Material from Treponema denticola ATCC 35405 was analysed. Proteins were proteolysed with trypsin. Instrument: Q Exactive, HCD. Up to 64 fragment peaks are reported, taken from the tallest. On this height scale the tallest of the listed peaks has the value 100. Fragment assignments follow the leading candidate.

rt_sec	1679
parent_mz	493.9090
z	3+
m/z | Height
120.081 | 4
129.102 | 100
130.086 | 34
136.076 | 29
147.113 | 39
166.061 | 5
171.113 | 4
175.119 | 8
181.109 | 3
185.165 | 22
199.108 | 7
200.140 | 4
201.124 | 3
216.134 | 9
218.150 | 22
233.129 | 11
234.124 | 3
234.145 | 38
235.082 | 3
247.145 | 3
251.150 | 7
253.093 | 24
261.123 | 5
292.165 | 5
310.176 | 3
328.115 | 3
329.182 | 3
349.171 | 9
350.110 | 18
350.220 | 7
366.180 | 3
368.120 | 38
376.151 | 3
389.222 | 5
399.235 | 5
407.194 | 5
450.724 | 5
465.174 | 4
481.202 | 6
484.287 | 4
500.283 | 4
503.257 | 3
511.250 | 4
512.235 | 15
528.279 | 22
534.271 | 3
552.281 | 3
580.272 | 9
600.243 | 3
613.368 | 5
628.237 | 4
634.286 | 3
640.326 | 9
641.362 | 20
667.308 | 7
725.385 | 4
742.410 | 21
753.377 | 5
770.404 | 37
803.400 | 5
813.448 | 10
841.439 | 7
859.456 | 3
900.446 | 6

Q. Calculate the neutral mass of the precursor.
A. M = (m/z − 1.00728) × 3 = 1478.705 Da.

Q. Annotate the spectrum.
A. y1 +K = 147.113 | y2 +S = 234.145 | y3 +D = 349.171 | y4 +Y = 512.235 | y5 +K = 640.326 | y6 +Y = 803.400 | y7 +P = 900.446 | y7²⁺ = 450.724 | y10²⁺ +HDD = 634.286 | b3 +VIH = 350.220 | b4²⁺ +D = 233.129 | b5 +D = 580.272 | b11²⁺ = 667.308 | y1-H2O = 129.102 | y1-NH3 = 130.086 | y2-H2O = 216.134 | a2 = 185.165 | a5 = 552.281 | int. DDP = 328.115 | int. IHD = 366.180 | int. HDD = 368.120 | int. DPY = 376.151 | int. PYK = 389.222 | int. KYD = 407.194 | int. HDDP = 465.174 | int. IHDD = 481.202 | Imm-Y = 136.076

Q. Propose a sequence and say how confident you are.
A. VIHDDPYKYDSK
Chance of being right: 99%